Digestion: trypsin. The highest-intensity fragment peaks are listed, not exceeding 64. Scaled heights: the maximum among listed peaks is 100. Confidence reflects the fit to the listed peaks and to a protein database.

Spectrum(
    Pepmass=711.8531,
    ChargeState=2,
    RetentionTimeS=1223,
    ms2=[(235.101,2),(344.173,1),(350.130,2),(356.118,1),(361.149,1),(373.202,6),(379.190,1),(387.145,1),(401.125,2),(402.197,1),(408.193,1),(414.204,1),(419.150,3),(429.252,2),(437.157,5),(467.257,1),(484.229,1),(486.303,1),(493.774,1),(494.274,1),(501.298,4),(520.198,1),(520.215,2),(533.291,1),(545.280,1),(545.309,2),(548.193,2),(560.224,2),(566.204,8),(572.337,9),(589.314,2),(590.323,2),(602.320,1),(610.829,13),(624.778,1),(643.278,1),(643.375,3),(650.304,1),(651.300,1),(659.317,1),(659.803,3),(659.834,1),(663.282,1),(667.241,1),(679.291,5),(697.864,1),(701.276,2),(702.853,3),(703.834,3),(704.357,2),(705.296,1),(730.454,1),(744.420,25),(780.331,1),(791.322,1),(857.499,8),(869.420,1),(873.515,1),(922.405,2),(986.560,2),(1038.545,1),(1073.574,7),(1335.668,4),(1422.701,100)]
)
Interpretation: SDFSEITAAKPEK (confidence 99%)
Calculated monoisotopic mass: 1421.7038 Da
Mass error: -8.6 ppm
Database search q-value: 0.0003
Measured neutral mass: 1421.692 Da
Specificity: one end was not made by the enzyme
Fragment ions: 350.130: b3 | 373.202: y3 | 419.150: b4-H2O | 429.252: y8++ | 437.157: b4 | 493.774: y9++ | 494.274: y9++ M+1 | 501.298: y4 | 548.193: b5-H2O | 566.204: b5 | 572.337: y5 | 602.320: y11-NH3++ | 610.829: y11++ | 643.375: y6 | 659.834: y12-NH3++ | 679.291: b6 | 702.853: precursor-H2O++ | 744.420: y7 | 780.331: b7 | 857.499: y8 | 922.405: b9 | 986.560: y9 | 1073.574: y10 | 1335.668: y12 | 1422.701: precursor